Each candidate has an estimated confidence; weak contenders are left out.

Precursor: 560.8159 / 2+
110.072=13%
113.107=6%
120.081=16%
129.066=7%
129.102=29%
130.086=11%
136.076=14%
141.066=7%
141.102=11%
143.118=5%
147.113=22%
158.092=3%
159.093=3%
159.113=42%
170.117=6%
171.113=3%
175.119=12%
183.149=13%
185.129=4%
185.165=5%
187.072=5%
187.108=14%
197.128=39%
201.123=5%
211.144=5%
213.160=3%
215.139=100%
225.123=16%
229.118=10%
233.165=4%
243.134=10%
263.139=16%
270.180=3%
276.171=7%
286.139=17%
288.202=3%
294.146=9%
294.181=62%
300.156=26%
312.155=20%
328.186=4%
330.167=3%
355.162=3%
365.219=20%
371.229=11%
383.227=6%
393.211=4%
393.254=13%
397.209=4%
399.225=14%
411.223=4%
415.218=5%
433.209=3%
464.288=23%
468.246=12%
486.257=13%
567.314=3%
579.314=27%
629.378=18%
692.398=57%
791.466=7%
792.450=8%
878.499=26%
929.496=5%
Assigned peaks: 120.081 (F immonium) | 129.102 (y1-H2O) | 130.086 (y1-NH3) | 143.118 (int. AV-CO) | 147.113 (y1) | 159.113 (int. SV-CO) | 171.113 (int. AV) | 185.165 (int. VL-CO) | 187.072 (int. DA) | 187.108 (int. SV) | 201.123 (int. LS) | 213.160 (int. VL) | 215.139 (a2) | 225.123 (b2-H2O) | 229.118 (int. LD) | 243.134 (b2) | 276.171 (y2-H2O) | 286.139 (int. DAV) | 294.181 (y2) | 300.156 (int. LDA) | 312.155 (b3-H2O) | 328.186 (int. VLD) | 330.167 (b3) | 393.254 (y3) | 399.225 (int. VLDA) | 411.223 (b4-H2O) | 415.218 (int. SVLD) | 433.209 (int. DAVF) | 464.288 (y4) | 579.314 (y5) | 692.398 (y6) | 791.466 (y7) | 878.499 (y8)
Sequences that fit:
  ELSVLDAVFK 0.99
Mods: none | Theoretical neutral mass: 1119.6176 Da | Mass error: -0.3 ppm | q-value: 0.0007 | Measured neutral mass: 1119.617 Da

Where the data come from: The study covers Spodoptera frugiperda and Trichoplusia ni. Recorded for this sample: strain: Sf21; material: cells; extract: tryptic peptides, high pH reversed-phase prefractionated; method: MaxQuant Andromeda peak list, HCD FTMS. For digestion, trypsin was used. Processing: isotope clusters collapsed and converted to charge 1; other peaks left as measured.